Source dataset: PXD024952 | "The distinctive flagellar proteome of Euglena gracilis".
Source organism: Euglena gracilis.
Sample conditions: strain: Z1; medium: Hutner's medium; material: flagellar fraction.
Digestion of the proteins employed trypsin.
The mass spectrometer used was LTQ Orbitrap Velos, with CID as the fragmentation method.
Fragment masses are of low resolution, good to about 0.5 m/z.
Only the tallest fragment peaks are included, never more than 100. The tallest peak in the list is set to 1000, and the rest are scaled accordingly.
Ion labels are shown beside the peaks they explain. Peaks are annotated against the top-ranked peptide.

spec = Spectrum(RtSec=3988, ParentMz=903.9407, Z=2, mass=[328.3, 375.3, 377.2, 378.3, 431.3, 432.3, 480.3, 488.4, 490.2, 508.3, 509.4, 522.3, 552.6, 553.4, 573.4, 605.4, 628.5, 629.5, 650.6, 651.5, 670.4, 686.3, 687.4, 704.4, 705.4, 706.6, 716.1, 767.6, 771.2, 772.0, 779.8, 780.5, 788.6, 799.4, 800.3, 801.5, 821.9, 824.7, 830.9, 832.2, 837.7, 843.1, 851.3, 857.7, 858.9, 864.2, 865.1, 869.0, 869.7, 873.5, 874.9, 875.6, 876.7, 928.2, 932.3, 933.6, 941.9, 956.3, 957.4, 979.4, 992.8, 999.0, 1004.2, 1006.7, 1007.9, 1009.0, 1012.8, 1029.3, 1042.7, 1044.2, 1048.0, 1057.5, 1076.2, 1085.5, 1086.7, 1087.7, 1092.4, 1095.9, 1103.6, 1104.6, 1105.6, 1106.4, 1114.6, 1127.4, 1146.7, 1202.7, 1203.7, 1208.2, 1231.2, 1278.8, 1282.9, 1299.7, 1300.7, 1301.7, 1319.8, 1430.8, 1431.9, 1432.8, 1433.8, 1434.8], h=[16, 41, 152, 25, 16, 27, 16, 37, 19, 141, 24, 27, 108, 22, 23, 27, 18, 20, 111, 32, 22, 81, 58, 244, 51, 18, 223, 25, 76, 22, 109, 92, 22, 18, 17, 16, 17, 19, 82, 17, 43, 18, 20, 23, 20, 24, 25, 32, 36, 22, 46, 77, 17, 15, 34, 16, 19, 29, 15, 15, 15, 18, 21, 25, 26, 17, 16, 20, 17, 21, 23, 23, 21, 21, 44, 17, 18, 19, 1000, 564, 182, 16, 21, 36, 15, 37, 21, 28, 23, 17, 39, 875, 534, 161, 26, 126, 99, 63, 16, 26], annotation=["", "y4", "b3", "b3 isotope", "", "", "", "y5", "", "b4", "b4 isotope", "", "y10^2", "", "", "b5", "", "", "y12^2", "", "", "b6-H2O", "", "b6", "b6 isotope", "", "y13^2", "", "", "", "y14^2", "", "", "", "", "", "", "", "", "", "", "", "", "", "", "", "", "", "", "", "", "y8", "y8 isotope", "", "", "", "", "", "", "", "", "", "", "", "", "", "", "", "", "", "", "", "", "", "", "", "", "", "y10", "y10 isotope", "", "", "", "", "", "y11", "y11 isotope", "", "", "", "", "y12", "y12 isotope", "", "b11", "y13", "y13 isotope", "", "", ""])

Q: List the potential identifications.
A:
1) TFQMPVPMC[+57.0215]NIINGGK, probability 0.99

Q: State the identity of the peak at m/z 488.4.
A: m/z 488.4 corresponds to y5, i.e. the last 5 residues (INGGK), charge 1+.

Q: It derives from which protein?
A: phosphopyruvate hydratase (eno02, Q9LEK7), residues 142 to 157.